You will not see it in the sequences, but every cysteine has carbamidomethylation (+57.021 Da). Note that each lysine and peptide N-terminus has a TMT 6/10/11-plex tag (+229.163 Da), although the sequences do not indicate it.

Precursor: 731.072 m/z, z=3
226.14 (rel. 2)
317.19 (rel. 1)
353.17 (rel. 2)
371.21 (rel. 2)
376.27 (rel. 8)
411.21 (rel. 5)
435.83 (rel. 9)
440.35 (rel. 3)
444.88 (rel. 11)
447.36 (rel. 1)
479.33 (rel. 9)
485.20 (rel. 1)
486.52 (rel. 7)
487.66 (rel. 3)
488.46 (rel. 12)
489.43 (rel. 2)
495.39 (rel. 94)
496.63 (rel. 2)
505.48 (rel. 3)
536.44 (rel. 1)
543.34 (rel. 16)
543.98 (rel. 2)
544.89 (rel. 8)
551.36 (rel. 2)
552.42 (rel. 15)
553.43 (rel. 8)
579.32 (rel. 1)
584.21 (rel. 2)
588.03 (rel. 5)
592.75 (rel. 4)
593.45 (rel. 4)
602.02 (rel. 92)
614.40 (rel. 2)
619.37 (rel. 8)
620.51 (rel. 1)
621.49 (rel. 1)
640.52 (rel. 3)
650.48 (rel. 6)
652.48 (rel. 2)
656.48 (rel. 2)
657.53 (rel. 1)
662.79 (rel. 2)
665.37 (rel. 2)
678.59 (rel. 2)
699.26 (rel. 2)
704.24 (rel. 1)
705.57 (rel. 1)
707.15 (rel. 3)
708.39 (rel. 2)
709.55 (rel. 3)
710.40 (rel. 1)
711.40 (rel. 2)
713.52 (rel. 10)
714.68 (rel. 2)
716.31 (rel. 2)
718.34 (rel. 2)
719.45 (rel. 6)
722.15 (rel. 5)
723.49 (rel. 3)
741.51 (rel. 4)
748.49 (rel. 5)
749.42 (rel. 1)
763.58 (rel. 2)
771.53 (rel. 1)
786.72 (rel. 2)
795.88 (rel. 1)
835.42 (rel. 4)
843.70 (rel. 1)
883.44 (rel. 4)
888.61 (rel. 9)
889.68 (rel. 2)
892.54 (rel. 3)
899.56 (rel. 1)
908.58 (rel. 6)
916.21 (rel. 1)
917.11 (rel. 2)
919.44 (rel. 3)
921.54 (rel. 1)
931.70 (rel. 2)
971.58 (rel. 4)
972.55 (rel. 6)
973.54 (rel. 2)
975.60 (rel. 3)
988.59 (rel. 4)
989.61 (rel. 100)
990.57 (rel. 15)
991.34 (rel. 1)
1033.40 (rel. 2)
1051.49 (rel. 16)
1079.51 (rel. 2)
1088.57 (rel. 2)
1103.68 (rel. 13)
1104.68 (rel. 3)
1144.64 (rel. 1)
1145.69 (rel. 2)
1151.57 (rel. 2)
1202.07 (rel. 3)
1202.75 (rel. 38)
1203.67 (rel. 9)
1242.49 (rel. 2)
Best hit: PLLSTFSQVPGSENEK (confidence 99%)
Mods: only the fixed ones
Calculated monoisotopic mass: 2190.1938 Da
Bonds covered: 13 of 15
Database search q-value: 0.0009
Protein match: THO complex subunit 1 (THOC1, Q96FV9)
Taxon: Homo sapiens
Observed mass: 2190.194 Da
Stretches of unproven order: P1-L2, L3-S4
Peak labels: 376.27 [y1], 440.35 [b2], 444.88 [b6^2], 488.46 [b7^2 or y2-17], 495.39 [y7^2], 505.48 [y2], 543.34 [b8-18^2], 544.89 [y8^2], 552.42 [b8^2], 602.02 [b9^2], 619.37 [y3], 620.51 [y3 M+1], 640.52 [b4], 650.48 [b10^2], 652.48 [y10^2], 713.52 [a5 or b12-18^2], 723.49 [b5-18], 741.51 [b5], 748.49 [y4], 749.42 [y4 M+1], 835.42 [y5], 888.61 [b6], 889.68 [b6 M+1], 892.54 [y6], 908.58 [b15^2], 971.58 [y7-18], 972.55 [y7-17], 973.54 [y7-17 M+1], 975.60 [b7], 989.61 [y7], 990.57 [y7 M+1], 1103.68 [b8], 1104.68 [b8 M+1], 1202.75 [b9], 1203.67 [b9 M+1]

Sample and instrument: Sample species: Homo sapiens. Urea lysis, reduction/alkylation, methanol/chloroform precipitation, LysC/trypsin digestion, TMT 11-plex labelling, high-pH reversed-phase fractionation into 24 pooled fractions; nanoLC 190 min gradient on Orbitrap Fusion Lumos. The sample: run type: fraction series; strain: Jurkat; material: cells; health: T-cell acute lymphoblastic leukemia cell line; time: 4 hours; tmt channels: vehicle (DMSO) x3, ALV1 1 µM, ALV2 1 µM; fraction: 22. The proteins were cleaved with trypsin. Run on Orbitrap Fusion Lumos, fragmented with CID. Fragments were measured at unit resolution, so match them within 0.5 m/z.